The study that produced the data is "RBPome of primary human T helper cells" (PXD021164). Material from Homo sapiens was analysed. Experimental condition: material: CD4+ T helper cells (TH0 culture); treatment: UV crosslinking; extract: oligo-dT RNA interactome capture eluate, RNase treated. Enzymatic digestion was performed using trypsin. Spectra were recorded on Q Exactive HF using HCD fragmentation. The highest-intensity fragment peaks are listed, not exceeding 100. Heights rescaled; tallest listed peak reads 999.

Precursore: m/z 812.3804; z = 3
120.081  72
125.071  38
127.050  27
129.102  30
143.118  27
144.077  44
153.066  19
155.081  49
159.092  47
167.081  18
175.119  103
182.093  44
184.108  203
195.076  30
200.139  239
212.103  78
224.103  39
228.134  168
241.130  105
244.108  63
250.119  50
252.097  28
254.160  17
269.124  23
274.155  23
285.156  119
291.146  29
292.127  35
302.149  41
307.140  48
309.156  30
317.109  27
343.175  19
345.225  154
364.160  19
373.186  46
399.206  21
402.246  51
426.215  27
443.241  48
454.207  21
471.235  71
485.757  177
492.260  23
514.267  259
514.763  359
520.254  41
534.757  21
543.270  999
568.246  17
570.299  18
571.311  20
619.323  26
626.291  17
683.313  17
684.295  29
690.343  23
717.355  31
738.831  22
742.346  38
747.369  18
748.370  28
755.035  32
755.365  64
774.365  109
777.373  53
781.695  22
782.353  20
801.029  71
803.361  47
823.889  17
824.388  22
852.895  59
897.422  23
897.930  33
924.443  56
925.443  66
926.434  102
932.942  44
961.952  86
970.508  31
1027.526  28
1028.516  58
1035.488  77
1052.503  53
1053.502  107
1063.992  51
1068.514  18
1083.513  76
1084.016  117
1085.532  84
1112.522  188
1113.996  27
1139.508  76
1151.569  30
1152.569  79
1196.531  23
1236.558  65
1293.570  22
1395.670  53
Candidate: NPPGFAFVEFEDPRDAE(+57.02)DAVR (confidence 0.40); NPPGFAFVEFEDPRDAED(+57.02)AVR (confidence 0.30)
Measured neutral mass: 2434.119 Da
Annotation for the leading candidate:
120.08 → imm(F)
175.12 → y1
184.11 → a2
195.08 → b2-NH3
212.10 → b2
291.15 → b3-H2O
292.13 → b3-NH3
302.15 → PGF internal
309.16 → b3
343.18 → RDA internal
345.23 → y3
373.19 → PGFA internal
399.21 → PPGF internal
520.25 → PGFAF internal
534.76 → y9-NH3++
543.27 → y9++
619.32 → PGFAFV internal
626.29 → PRDAE(+57.02) internal
717.36 → y6
738.83 → y12++
774.37 → y20+++
803.36 → y13++
852.90 → y14++
926.43 → y15++
961.95 → y16++
1035.49 → y17++
1063.99 → y18++
1068.51 → y9-NH3
1085.53 → y9
1112.52 → y19++